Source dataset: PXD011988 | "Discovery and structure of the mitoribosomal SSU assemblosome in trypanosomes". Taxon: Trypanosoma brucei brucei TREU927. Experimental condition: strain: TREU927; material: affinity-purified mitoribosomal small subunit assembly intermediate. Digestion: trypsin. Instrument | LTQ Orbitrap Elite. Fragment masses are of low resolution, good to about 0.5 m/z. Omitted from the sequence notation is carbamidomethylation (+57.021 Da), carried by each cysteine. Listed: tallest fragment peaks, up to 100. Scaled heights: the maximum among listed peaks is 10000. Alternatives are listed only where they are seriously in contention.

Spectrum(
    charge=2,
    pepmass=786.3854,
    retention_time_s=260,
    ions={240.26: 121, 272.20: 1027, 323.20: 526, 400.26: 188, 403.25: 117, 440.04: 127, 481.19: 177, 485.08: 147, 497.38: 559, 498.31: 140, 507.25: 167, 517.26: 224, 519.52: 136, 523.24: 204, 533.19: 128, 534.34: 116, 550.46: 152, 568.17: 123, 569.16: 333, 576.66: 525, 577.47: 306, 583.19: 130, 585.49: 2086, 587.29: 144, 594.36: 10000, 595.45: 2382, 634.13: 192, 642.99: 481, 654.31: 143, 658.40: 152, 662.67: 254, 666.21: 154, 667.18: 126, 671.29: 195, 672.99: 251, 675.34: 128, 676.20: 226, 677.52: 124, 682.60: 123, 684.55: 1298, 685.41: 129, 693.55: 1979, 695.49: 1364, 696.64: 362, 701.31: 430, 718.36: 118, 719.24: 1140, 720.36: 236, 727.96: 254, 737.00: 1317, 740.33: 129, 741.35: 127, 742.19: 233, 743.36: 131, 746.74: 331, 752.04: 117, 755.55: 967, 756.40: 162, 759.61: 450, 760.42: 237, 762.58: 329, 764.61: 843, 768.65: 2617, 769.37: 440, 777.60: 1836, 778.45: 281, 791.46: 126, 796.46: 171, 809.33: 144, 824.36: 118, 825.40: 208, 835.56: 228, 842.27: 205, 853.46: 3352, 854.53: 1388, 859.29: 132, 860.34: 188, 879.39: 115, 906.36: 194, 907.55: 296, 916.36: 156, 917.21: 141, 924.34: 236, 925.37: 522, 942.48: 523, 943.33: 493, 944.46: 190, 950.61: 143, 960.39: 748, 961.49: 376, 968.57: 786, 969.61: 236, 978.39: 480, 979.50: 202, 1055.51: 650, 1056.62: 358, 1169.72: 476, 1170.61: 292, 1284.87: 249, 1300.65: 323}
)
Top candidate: VSTDNSDGTTPPKPR (prob. 99%)
Molecular formula: C64H106N20O26
Explained intensity: 66%
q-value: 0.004
Neutral mass: 1570.756 Da
Specificity: one end was not made by the enzyme
Identified fragments:
272.20,y2
497.38,y4
498.31,y4 isotope
517.26,b5
585.49,y11++
594.36,y5
595.45,y5 isotope
642.99,y12++
684.55,y13-H2O++
693.55,y13++
695.49,y6
696.64,y6 isotope
701.31,b7-H2O
719.24,b7
720.36,b7 isotope
737.00,y14++
777.60,prec-H2O++
835.56,y8-H2O
853.46,y8
854.53,y8 isotope
960.39,b10-H2O
968.57,y9
969.61,y9 isotope
978.39,b10
979.50,b10 isotope
1055.51,y10
1056.62,y10 isotope
1169.72,y11
1170.61,y11 isotope
1300.65,b13